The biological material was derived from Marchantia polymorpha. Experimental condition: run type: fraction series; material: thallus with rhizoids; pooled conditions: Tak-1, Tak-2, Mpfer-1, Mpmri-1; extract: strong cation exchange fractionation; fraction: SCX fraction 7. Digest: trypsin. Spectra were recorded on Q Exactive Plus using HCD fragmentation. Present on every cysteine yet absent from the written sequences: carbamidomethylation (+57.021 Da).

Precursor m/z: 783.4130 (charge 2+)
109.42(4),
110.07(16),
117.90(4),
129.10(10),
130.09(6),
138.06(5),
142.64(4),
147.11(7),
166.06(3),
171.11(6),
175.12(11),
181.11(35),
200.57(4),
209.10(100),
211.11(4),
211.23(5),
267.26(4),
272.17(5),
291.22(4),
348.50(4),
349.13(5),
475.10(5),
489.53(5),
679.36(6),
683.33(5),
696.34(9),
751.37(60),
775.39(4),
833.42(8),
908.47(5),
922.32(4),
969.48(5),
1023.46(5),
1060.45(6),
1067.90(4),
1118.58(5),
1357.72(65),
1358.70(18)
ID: HAPAATLALSEDELK
Estimated confidence: fairly high
Runners-up: n/a
Mods: none
Chemical formula: C68H112N18O24
Calculated mass: 1564.8097 Da
Order not fixed by the main ion series: H1-A2, P3-A5, T6-A8, L9-L14
Fragment assignments: [(110.07, "imm. H"), (129.10, "y1-H2O"), (130.09, "y1-NH3"), (147.11, "y1"), (181.11, "a2"), (209.10, "b2"), (679.36, "y13++"), (833.42, "y7"), (1118.58, "y10"), (1357.72, "y13")]